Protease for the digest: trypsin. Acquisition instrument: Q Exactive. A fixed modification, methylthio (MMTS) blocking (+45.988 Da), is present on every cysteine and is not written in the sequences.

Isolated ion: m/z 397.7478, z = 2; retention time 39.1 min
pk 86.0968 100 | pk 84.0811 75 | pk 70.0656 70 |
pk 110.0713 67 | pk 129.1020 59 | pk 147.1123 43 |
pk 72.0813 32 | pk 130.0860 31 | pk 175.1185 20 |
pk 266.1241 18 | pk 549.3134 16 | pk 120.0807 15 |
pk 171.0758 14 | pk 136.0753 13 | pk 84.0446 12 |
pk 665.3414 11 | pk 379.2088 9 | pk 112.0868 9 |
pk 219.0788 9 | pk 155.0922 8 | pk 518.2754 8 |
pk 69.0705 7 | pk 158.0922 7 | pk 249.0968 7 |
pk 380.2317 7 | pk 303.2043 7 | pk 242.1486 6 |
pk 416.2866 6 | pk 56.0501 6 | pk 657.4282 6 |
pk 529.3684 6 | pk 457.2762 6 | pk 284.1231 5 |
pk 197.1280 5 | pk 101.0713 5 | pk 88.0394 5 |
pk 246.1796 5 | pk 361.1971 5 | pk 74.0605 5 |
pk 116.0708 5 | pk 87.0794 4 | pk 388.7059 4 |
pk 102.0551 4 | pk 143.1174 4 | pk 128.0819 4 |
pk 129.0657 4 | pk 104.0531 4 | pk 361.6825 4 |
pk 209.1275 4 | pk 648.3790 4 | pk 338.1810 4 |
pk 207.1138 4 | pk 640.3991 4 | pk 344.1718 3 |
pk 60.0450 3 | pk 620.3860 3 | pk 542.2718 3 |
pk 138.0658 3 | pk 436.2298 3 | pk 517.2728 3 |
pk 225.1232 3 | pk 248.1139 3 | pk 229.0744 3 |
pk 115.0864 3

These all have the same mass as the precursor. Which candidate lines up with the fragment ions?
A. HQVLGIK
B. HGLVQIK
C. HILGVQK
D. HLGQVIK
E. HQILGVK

E, i.e. HQILGVK.

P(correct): 99%
Assignments: 72.0813: Imm-V, 84.0446: Imm-Q-NH3, 84.0811: Imm-K-NH3, 86.0968: Imm-L/I, 101.0713: Imm-Q, 110.0713: Imm-H, 129.1020: y1-H2O, 130.0860: y1-NH3, 147.1123: y1, 242.1486: internal QI, 246.1796: y2, 248.1139: b2-H2O, 249.0968: b2-NH3, 266.1241: b2, 303.2043: y3, 361.1971: b3-H2O, 379.2088: b3, 416.2866: y4, 529.3684: y5, 549.3134: b5, 620.3860: a6, 640.3991: y6-NH3, 648.3790: b6, 657.4282: y6